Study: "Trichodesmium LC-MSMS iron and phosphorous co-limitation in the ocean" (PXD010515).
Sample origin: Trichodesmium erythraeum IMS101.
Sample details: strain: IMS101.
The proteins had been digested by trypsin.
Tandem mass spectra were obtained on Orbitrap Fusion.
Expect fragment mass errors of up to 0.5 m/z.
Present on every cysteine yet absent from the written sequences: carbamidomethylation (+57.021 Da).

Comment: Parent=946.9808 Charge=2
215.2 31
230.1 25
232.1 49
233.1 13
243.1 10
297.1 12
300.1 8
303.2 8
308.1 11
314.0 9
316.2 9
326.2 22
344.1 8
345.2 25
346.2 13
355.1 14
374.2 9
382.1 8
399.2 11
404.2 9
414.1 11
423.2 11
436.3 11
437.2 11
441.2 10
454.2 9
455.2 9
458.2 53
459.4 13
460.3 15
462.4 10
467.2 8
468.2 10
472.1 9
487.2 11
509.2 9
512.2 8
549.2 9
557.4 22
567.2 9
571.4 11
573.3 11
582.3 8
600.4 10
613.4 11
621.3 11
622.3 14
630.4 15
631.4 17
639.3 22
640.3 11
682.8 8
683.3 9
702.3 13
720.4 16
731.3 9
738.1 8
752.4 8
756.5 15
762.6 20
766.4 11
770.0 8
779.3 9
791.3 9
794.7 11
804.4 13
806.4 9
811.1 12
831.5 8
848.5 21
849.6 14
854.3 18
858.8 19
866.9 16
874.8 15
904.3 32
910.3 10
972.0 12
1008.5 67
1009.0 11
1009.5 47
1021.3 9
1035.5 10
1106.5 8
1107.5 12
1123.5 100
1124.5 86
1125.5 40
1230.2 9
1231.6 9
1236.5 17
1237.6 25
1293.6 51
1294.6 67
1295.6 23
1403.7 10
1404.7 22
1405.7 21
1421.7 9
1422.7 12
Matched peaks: {"215.2": "a2", "232.1": "y2", "243.1": "b2", "316.2": "a3", "326.2": "b3-H2O", "344.1": "b3", "345.2": "y3", "441.2": "y4-NH3", "454.2": "b4-H2O", "455.2": "b4-NH3", "458.2": "y4", "459.4": "y4 M+1", "472.1": "b4", "557.4": "y5", "582.3": "b5-H2O", "600.4": "b5", "639.3": "b6-H2O", "720.4": "y6", "752.4": "b7-H2O", "831.5": "y7-NH3", "848.5": "y7", "849.6": "y7 M+1", "1008.5": "y8", "1106.5": "y9-NH3", "1123.5": "y9", "1124.5": "y9 M+1", "1236.5": "y10", "1293.6": "y11", "1404.7": "y12-NH3", "1405.7": "y12-NH3 M+1", "1421.7": "y12"}
Possible peptides: {"ELTQQGIN(deam)CQYVLIGR": "70%", "ELTQQGINCQ(deam)YVLIGR": "20%"}
Localization is not certain.
From protein: ATP synthase gamma chain (atpG, Q112Z7); Residues: 107-122; Observed mass: 1891.947 Da